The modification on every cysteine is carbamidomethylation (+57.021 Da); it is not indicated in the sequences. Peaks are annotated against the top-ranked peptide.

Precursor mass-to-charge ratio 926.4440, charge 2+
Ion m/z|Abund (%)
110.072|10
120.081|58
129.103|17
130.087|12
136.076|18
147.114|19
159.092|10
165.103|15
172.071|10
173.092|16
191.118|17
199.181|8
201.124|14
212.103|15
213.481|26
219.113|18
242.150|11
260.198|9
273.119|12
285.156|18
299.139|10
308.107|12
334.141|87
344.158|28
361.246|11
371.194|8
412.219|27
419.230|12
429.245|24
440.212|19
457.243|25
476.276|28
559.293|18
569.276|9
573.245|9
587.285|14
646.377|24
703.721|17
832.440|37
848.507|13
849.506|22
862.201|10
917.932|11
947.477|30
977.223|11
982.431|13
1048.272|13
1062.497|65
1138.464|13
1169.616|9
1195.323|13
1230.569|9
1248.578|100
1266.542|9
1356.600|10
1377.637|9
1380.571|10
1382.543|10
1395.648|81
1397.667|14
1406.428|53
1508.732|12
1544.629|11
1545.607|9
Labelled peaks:
  120.081 F immonium
  129.103 y1-H2O
  130.087 y1-NH3
  147.114 y1
  159.092 W immonium
  172.071 GN internal
  173.092 b2
  212.103 b3-H2O
  260.198 y2
  273.119 TGN internal
  285.156 GNL internal
  344.158 b4
  361.246 y3
  429.245 a5
  440.212 b5-NH3
  457.243 b5
  476.276 y4
  587.285 b6-NH3
  646.377 y6
  832.440 y8
  917.932 parent-NH3++
  947.477 y9
  1062.497 y10
  1230.569 y11-H2O
  1248.578 y11
  1377.637 y12-H2O
  1395.648 y12
  1508.732 y13
Peptide: ATGNLFWDDGEGIDTLK (confident, 99%)
Mods: none
Elemental formula: C82H122N20O29
Calculated monoisotopic mass: 1850.8687 Da
Precursor mass error: +2.6 ppm
Matched intensity: 55%
Cleavages seen: 12 of 16
From protein: Sucrase-isomaltase, intestinal (si, A0AC58HWA7)
Location: 1703-1719
Organism: Danio rerio
Order not shown by the fragments: A1-T2, G3-N4, G10-E11, G12-I13

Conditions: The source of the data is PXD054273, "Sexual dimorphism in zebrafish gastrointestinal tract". Species sampled: Danio rerio. Experimental condition: material: gastrointestinal tract. Proteolysis: trypsin. Spectra from Q Exactive HF, fragmentation method HCD.